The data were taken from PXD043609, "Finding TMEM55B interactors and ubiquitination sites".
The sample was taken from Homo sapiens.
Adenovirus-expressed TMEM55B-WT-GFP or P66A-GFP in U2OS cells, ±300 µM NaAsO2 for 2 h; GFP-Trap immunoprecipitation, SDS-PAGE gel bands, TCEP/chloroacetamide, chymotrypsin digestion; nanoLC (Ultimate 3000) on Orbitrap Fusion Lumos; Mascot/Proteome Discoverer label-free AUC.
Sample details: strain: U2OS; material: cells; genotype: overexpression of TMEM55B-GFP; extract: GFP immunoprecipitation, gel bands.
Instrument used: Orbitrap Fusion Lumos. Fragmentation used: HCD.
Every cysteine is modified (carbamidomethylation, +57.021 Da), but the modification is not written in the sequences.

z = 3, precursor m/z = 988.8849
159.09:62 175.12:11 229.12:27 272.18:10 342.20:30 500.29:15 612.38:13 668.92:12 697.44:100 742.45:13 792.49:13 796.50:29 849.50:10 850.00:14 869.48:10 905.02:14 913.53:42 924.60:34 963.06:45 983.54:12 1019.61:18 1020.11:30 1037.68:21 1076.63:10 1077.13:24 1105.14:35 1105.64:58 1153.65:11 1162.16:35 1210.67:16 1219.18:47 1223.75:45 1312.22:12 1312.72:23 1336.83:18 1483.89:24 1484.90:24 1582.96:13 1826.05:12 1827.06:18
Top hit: IDLWNNGNLVQDVFLGEIKVPVNVLR, probability 0.99
Mods: none | Precursor mass error: +3.2 ppm | Bond coverage: 19 of 25 | Measured neutral mass: 2963.633 Da
Ion assignments:
- 697.44: y6
- 159.09: imm W
- 1105.64: y20^2+ isotope
- 1219.18: y22^2+
- 1223.75: y11
- 963.06: y17^2+
- 913.53: y16^2+
- 1162.16: y21^2+
- 1105.14: y20^2+
- 924.60: y8
- 1020.11: y18^2+ isotope
- 342.20: b3
- 796.50: y7
- 229.12: b2
- 1077.13: y19^2+ isotope
- 1484.90: y13 isotope
- 1483.89: y13
- 1312.72: y23^2+ isotope
- 1037.68: y9
- 1336.83: y12
- 1019.61: y18^2+
- 1827.06: y16 isotope
- 1210.67: y22-17^2+
- 850.00: y15^2+ isotope
- 905.02: y16-17^2+
- 742.45: y13^2+
- 612.38: y11^2+
- 1582.96: y14
- 1312.22: y23^2+
- 668.92: y12^2+
- 1826.05: y16
- 1153.65: y21-17^2+
- 175.12: y1
- 849.50: y15^2+
- 1076.63: y19^2+